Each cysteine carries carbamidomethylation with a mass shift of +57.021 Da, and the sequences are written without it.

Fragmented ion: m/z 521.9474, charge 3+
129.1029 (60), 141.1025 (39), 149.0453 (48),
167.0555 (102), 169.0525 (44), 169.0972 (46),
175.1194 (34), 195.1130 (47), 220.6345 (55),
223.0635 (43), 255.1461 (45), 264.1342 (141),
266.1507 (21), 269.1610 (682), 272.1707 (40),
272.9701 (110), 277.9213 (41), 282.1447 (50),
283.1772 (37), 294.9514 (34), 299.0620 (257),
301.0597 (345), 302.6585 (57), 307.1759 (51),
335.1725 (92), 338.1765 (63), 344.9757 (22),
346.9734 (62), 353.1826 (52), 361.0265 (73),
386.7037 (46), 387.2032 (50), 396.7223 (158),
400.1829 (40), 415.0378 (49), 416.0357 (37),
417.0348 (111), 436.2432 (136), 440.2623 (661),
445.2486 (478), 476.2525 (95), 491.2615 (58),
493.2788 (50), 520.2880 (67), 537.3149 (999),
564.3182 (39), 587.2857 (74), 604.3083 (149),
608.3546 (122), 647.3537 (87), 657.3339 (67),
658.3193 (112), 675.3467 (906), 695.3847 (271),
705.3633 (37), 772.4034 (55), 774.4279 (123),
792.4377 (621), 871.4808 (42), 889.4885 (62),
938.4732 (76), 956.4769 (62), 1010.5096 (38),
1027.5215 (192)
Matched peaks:
141.1025 → internal-AP-CO
169.0972 → internal-AP
175.1194 → y1
195.1130 → internal-PP
220.6345 → y4++
255.1461 → y2-NH3
264.1342 → internal-PPS-H2O
266.1507 → internal-APP
269.1610 → y5++
272.1707 → y2
282.1447 → internal-PPS
302.6585 → b5++
338.1765 → b6++
353.1826 → internal-APPS
386.7037 → b7++
387.2032 → b3-H2O
396.7223 → y8++
400.1829 → internal-EAQA
436.2432 → y9-H2O++
440.2623 → y4
445.2486 → y9++
476.2525 → b4
520.2880 → y5-NH3
537.3149 → y5
587.2857 → b5-NH3
604.3083 → b5
608.3546 → y6
647.3537 → a6
657.3339 → b6-H2O
658.3193 → b6-NH3
675.3467 → b6
695.3847 → y7
772.4034 → b7
774.4279 → y8-H2O
792.4377 → y8
871.4808 → y9-H2O
889.4885 → y9
938.4732 → b9-H2O
956.4769 → b9
1027.5215 → b10
Interpretation: KFEAQAPPSAPPAPR (confidence 99%)
Modified residues: none | Chemical formula: C71H110N20O20 | Mass error: -0.1 ppm | Share of listed intensity explained: 79% | Backbone bonds with an ion: 10 of 14 | From protein: Junctional sarcoplasmic reticulum protein 1 (JSRP1, Q96MG2) | Organism: Homo sapiens | Measured neutral mass: 1562.820 Da

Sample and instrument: organism=Homo sapiens. Fragmentation type: HCD.